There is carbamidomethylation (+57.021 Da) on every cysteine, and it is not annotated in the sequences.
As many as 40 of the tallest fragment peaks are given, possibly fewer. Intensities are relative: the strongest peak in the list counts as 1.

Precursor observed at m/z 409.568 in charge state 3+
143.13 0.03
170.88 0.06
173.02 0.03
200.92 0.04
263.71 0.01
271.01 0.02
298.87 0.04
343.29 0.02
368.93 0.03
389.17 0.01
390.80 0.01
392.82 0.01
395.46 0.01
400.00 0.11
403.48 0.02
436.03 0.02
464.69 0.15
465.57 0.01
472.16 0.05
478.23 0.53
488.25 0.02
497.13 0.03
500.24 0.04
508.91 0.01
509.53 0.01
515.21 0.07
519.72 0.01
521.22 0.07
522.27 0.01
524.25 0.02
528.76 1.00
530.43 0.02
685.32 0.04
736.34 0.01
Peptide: GLGAGSVPEVGRK
Match probability: 99%
Modifications: none
Source protein: Cell division protein FtsZ (ftsZ, A0A2T5IR51)
Observed mass: 1225.682 Da
Labelled peaks: {"170.88": "b_2", "298.87": "b_4", "343.29": "y_6²⁺", "464.69": "y_9²⁺", "500.24": "y_10²⁺", "528.76": "y_11²⁺", "685.32": "y_6"}

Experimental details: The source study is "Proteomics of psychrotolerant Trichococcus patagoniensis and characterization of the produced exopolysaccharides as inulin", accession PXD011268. Species: Trichococcus patagoniensis. Recorded for this sample: strain: DSM 18806T; material: cells; treatment: growth at 30 °C; extract: French press lysate, in-gel tryptic digest; fraction: gel slice b. The protein sample was treated with trypsin for digestion. How were the spectra acquired? On LTQ Orbitrap, using CID. Low-resolution MS/MS; allow 0.5 m/z on fragment masses.